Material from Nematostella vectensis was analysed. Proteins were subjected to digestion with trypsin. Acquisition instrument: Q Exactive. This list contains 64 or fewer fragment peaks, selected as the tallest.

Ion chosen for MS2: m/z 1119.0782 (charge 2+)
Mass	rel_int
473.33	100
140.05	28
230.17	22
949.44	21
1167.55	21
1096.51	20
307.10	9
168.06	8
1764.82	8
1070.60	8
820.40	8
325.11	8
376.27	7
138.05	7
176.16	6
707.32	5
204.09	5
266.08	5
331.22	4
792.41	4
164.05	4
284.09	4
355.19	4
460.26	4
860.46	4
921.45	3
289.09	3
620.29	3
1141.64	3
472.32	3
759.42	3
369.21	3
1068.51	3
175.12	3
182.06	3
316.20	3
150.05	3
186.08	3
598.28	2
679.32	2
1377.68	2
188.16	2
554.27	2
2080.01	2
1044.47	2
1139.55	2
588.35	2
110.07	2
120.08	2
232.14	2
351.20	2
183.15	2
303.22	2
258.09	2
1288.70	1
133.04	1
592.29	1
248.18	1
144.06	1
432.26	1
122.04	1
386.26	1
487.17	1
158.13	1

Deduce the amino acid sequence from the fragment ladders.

A neutral mass of 2236.142 Da follows from the precursor at m/z 1119.0782 with charge 2+.

y series, reading in from the C-terminus, initial value water plus a proton (19.018):
y1 376.27: +357.25 = K(+229.16)
y2 473.33: +97.06 = P
y3 588.35: +115.02 = D
y5 759.42: +171.07 = a gap that fits G + N (order open)
y6 860.46: +101.04 = T
y8 1070.60: +210.14 = a gap that fits L/I + P (order open)
y9 1141.64: +71.04 = A
y10 1288.70: +147.06 = F
Delta (MH+ - last y): 948.45 = an unresolved gap

b series, read from the N-terminus, beginning at a proton (1.007):
b1 331.22: +330.21 = T with the terminal +229.16
b2 460.26: +129.04 = E
b3 620.29: +160.03 = C(+57.02)
b4 707.32: +87.03 = S
b5 820.40: +113.08 = L/I
b6 949.44: +129.04 = E
b7 1096.51: +147.07 = F
b8 1167.55: +71.04 = A
b10 1377.68: +210.13 = a gap that fits L/I + P (order open)
b(n) 1764.82: +387.14 = an unresolved gap
Remaining mass between the last b ion and MH+ - H2O: 454.32 = a gap that fits K(+229.16) + P (order open)

Combined: (+229.16)-TEC(+57.02)SLEFA[gap 210.13]T[gap 171.07]DPK(+229.16). These steps give only the mass of each gap. Any L could be I.

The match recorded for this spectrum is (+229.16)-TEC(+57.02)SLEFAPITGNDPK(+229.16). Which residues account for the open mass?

210.13 = PI (calculated 210.137)
171.07 = GN (calculated 171.064)
Its calculated mass is 2236.145 Da, and the precursor gives 2236.142.

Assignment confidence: 0.99
Identified fragments:
y2	473.33
tag ion	230.17
b6	949.44
b8	1167.55
b7	1096.51
b14	1764.82
y8	1070.60
b5	820.40
y1	376.27
b4	707.32
b1	331.22
a5	792.41
b2	460.26
y6	860.46
a6	921.45
b3	620.29
y9	1141.64
y5	759.42
internal PITG	369.21
a7	1068.51
internal PITGND	598.28
a4	679.32
b10	1377.68
a8	1139.55
y3	588.35
imm. F	120.08
a1	303.22
y10	1288.70
imm. C(cam)	133.04
a3	592.29
a2	432.26